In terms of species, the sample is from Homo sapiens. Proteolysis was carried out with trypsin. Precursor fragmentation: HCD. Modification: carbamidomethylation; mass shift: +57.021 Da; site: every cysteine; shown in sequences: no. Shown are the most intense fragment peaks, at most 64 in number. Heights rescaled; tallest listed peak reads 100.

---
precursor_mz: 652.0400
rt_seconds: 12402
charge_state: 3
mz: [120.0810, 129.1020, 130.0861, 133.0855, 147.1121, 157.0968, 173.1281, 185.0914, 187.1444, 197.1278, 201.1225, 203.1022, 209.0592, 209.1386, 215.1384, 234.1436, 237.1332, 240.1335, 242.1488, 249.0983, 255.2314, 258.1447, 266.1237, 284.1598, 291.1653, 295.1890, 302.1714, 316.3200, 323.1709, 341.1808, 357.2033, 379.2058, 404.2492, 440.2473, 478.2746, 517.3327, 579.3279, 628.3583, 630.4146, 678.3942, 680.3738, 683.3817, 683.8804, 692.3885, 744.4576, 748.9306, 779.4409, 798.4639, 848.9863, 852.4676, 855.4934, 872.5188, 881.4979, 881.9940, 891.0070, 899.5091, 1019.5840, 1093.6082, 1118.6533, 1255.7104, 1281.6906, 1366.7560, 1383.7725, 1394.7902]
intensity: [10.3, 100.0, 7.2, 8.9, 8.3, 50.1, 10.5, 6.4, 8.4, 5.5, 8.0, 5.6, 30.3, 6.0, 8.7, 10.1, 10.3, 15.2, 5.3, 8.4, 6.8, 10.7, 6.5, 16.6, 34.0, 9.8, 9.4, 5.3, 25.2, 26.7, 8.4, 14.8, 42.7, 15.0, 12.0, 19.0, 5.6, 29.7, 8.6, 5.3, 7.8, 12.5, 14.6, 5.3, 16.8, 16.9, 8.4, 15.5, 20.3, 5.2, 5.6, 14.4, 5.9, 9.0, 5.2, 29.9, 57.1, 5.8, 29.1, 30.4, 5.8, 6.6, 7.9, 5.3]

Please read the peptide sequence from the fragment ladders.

Precursor: m/z 652.0400; charge: 3+; neutral mass: 1953.098 Da.

y ladder from the C-terminus, baseline water + proton = 19.018:
y1 147.1121: +128.0943 = K
y2 234.1436: +87.0315 = S
y3 291.1653: +57.0217 = G
y4 404.2492: +113.0839 = L/I
y5 517.3327: +113.0835 = L/I
y6 630.4146: +113.0819 = L/I
y7 744.4576: +114.0430 = N
y8 872.5188: +128.0612 = Q
y9 1019.5840: +147.0652 = F
y10 1118.6533: +99.0693 = V
y11 1255.7104: +137.0571 = H
y12 1383.7725: +128.0621 = Q
Subtracting the last y ion from MH+: 570.33 = a stretch that the mass alone does not identify

b ladder, read from the N-terminal end, beginning with a proton (1.007):
b? 157.0968: +156.0895 = a mass that would fit R, or G + V
b? 258.1447: +101.0479 = T

Across the two ladders, b 258.1447 to the complement of y 1383.7725: 313.20 = a stretch that the mass alone does not identify

Reading, N- to C-terminus: [156.0895]T[313.20]QHVFQNLLLGSK (unresolved stretches are given as masses). I and L are not distinguished.

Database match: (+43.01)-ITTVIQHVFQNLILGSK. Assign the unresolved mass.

The gap of 156.0895 is (+43.01)-I, calculated 156.090.
The gap of 313.20 is TVI, calculated 313.200.
The peptide's calculated mass is 1953.105 Da.

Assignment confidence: high, 99%
Peak labels: 120.0810 = immonium F, 129.1020 = a1, 130.0861 = y1-NH3, 147.1121 = y1, 157.0968 = b1, 173.1281 = internal TV-CO, 185.0914 = internal TT-H2O, 201.1225 = internal TV, 203.1022 = internal TT, 209.1386 = internal HV-CO, 234.1436 = y2, 237.1332 = internal HV, 240.1335 = b2-H2O, 242.1488 = internal IQ, 258.1447 = b2, 266.1237 = internal QH, 284.1598 = internal TTV-H2O, 291.1653 = y3, 302.1714 = internal TTV, 341.1808 = b3-H2O, 379.2058 = internal IQH, 404.2492 = y4, 440.2473 = b4-H2O, 478.2746 = internal VIQH, 517.3327 = y5, 628.3583 = y11^2, 630.4146 = y6, 683.3817 = y12-H2O^2, 683.8804 = y12-NH3^2, 692.3885 = y12^2, 744.4576 = y7, 748.9306 = y13^2, 798.4639 = y14^2, 848.9863 = y15^2, 852.4676 = b15-NH3^2, 855.4934 = y8-NH3, 872.5188 = y8, 899.5091 = y16^2, 1019.5840 = y9, 1118.6533 = y10, 1255.7104 = y11, 1383.7725 = y12